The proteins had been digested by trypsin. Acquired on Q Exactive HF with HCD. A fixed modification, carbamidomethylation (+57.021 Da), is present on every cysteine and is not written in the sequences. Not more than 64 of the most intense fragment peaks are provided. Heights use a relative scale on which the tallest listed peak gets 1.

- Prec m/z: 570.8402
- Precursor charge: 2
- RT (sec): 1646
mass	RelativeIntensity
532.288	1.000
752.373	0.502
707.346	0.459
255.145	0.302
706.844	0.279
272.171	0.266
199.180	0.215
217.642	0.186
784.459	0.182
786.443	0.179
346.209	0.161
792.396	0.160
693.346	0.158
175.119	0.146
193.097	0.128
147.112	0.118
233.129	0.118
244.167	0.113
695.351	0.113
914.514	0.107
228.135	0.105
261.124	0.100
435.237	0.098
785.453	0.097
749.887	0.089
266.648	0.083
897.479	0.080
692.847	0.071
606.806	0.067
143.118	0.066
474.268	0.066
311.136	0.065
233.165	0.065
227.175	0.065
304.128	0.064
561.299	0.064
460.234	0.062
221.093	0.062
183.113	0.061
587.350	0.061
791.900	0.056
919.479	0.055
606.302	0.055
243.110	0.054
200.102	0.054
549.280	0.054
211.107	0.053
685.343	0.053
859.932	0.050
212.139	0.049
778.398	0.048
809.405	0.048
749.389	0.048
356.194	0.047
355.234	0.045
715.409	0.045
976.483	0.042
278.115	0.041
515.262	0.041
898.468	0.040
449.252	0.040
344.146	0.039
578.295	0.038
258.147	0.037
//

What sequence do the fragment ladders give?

The uncharged mass of the precursor at m/z 570.8402 (2+) is 1139.666 Da.

For the y series, read from the C-terminus and start from water plus a proton (19.018):
y1 147.112: +128.094 = K
y3 346.209: +199.097 = a gap that could be A + Q
y4 474.268: +128.059 = Q
y5 587.350: +113.082 = L/I
y6 715.409: +128.059 = Q
y7 786.443: +71.034 = A
y8 914.514: +128.071 = Q
Delta (MH+ - last y): 226.16 = maybe L/I + L/I

The b ladder begins at 1.007 (a proton) and is read from the N-terminus:
b2 227.175: +226.168 = maybe L/I + L/I
b3 355.234: +128.059 = Q

Reading, N- to C-terminus: [gap 226.168]QAQLQ[gap 199.097]K (unresolved stretches are given as masses). Mass does not tell L from I, so L stands for either.

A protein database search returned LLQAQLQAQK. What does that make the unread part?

The gap of 226.168 is LL, calculated 226.168.
The gap of 199.097 is AQ, calculated 199.096.
The peptide's calculated mass is 1139.666 Da.

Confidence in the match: very strong
Peak identities: y1 = 147.112; y3 = 346.209; y4 = 474.268; y5 = 587.350; y6 = 715.409; y7 = 786.443; y8 = 914.514; b2 = 227.175; b3 = 355.234; y2-NH3 = 258.147; y8-NH3 = 897.479; a2 = 199.180